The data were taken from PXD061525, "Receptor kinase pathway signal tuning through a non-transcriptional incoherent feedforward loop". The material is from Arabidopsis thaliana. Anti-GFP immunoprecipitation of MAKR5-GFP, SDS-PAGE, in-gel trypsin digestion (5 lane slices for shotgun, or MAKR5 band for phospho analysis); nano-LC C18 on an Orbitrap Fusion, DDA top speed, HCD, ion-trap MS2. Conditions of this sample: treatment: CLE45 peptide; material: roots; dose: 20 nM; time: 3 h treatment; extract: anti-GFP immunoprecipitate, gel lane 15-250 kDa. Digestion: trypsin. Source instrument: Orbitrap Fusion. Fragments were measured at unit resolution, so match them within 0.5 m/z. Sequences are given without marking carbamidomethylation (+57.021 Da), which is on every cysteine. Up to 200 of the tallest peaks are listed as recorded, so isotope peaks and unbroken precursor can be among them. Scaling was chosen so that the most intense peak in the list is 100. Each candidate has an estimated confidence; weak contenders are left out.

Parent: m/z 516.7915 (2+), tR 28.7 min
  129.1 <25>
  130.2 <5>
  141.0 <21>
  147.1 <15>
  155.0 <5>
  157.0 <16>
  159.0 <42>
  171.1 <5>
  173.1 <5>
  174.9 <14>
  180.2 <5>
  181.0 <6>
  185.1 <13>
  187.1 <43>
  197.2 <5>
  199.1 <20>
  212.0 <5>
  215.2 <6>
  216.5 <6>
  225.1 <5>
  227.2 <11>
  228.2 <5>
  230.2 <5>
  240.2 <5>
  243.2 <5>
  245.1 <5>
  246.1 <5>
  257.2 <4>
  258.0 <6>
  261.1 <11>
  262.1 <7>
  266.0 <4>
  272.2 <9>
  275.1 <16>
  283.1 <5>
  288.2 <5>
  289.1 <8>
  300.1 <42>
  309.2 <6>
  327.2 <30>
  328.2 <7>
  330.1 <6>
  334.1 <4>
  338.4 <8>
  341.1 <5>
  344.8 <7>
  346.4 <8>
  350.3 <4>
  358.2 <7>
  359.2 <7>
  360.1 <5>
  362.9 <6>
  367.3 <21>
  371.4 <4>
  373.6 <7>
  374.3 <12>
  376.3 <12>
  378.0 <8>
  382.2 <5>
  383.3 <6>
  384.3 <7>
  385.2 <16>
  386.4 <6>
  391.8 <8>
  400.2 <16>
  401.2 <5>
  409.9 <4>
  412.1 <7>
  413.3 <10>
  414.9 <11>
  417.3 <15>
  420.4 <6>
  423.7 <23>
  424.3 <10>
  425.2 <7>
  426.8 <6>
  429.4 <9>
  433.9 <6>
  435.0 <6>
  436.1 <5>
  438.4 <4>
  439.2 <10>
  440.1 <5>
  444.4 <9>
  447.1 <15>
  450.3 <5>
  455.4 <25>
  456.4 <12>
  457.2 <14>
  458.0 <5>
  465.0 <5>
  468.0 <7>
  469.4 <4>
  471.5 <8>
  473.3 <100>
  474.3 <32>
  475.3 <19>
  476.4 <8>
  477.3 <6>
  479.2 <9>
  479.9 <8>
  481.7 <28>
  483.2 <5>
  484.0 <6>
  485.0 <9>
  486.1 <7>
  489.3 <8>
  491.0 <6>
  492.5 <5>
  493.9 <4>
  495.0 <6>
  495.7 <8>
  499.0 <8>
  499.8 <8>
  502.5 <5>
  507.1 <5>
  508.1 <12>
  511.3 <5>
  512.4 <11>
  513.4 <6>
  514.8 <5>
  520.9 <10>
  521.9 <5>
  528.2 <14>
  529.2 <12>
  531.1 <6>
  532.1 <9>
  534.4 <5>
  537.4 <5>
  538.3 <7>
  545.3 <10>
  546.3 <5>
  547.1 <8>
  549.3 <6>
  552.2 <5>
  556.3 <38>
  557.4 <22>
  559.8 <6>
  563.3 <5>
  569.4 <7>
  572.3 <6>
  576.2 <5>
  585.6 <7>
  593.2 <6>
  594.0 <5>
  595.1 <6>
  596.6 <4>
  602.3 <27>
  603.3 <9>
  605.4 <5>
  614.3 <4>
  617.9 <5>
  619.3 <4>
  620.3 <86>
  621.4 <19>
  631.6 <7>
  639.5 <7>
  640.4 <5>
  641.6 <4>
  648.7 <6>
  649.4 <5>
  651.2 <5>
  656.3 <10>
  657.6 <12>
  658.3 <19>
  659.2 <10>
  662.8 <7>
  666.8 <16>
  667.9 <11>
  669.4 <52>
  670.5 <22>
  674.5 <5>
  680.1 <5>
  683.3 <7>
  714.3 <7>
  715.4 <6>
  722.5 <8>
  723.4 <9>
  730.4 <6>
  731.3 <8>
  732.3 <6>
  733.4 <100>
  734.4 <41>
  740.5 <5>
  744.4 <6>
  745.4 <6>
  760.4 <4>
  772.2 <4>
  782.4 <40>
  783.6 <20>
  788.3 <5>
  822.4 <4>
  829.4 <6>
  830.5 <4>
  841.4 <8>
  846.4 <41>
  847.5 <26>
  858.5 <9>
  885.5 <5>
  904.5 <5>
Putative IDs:
- GEIIM[Oxidation]PTKK (0.99)
Elemental formula: C45H81N11O14S
Calculated mass: 1031.5685 Da
Mass error: -0.1 ppm
Intensity explained: 32%
Organism: Arabidopsis thaliana
Neutral mass: 1031.568 Da
Order not shown by the fragments: G1-E2
Ions assigned:
129.1 → y1-H2O
147.1 → y1
159.0 → a2
187.1 → b2
272.2 → a3
275.1 → y2
300.1 → b3
367.3 → y6++
376.3 → y3
423.7 → y7++
473.3 → y4
474.3 → y4 M+1
602.3 → y5-H2O
620.3 → y5
621.4 → y5 M+1
733.4 → y6
734.4 → y6 M+1
846.4 → y7
847.5 → y7 M+1